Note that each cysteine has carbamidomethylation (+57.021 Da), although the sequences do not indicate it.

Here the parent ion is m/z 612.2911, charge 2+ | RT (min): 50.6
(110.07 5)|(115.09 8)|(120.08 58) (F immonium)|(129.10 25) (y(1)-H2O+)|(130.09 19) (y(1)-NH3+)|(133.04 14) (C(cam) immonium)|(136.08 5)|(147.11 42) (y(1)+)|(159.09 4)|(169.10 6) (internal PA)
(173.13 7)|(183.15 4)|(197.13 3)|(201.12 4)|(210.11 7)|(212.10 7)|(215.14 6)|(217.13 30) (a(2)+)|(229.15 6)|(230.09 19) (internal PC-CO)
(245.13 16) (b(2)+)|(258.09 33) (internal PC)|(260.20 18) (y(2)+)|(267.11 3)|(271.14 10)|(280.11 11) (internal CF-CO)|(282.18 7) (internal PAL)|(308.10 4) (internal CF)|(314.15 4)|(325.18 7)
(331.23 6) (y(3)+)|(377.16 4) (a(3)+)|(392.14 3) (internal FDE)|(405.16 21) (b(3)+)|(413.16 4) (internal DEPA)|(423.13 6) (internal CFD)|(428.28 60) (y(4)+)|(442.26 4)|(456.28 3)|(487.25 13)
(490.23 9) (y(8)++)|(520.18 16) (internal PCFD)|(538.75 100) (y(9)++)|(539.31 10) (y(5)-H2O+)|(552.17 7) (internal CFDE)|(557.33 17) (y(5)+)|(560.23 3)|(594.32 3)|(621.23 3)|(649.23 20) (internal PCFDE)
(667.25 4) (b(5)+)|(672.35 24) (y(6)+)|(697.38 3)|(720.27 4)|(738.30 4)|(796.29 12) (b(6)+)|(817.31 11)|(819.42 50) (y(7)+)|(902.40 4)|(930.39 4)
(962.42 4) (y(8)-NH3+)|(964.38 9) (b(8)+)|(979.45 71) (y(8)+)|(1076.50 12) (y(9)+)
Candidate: FPCFDEPALK (prob. 99%)
Modified residues: only the fixed ones; Molecular formula: C57H82N12O16S; Precursor error: -1.3 ppm; Explained intensity: 84%; Cleavages seen: 9 of 9; Neutral mass: 1222.568 Da; Termini: one end was not made by the enzyme; Order taken from the database: none

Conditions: This one is from Actinia fragacea. Experimental condition: extract: SDT buffer protein extract, trypsin digest. Proteolysis was carried out with trypsin. Which instrument and fragmentation? Q Exactive HF and HCD.